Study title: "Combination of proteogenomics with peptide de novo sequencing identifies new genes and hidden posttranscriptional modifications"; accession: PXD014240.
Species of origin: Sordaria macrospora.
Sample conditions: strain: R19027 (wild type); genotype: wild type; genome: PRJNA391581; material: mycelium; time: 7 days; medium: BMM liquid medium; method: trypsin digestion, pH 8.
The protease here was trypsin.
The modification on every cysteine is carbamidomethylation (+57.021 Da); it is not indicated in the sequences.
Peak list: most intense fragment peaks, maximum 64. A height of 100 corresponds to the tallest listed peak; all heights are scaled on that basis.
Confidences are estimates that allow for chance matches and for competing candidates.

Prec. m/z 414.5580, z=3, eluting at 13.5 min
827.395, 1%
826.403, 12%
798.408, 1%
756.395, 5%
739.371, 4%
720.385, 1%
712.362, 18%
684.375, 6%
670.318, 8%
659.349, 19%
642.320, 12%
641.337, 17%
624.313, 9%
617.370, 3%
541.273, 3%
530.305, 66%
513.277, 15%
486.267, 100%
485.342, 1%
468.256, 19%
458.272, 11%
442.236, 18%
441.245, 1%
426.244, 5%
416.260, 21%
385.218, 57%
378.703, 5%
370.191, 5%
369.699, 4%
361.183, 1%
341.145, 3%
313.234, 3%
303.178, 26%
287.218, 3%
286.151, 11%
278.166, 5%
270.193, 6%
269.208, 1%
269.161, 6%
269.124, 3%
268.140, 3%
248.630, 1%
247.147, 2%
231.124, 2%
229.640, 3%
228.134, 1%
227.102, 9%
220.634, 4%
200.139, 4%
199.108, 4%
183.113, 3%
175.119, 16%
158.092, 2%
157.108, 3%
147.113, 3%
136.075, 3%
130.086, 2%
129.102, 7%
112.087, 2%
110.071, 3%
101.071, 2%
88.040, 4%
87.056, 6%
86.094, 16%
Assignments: 486.267 is b4, 530.305 is y4, 385.218 is b3, 303.178 is y2, 416.260 is y3, 468.256 is b4-H2O, 659.349 is y5, 712.362 is b6, 641.337 is y5-H2O, 175.119 is y1, 86.094 is imm L/I, 513.277 is y4-NH3, 642.320 is y5-NH3, 826.403 is b7, 458.272 is a4, 286.151 is y2-NH3, 227.102 is internal PE, 270.193 is b2, 87.056 is imm N, 370.191 is y6-NH3++, 756.395 is y6, 378.703 is y6++, 369.699 is y6-H2O++, 200.139 is internal NI-CO, 739.371 is y6-NH3, 88.040 is imm D, 199.108 is internal TP, 341.145 is internal PEN, 157.108 is y1-H2O, 112.087 is imm R-NH3, 101.071 is imm Q, 158.092 is y1-NH3, 798.408 is a7, 228.134 is internal NI
Candidates, best first:
* RLDTPENIQR, high
Modifications: none
Formula: C51H88N18O18
Precursor mass error: -0.2 ppm
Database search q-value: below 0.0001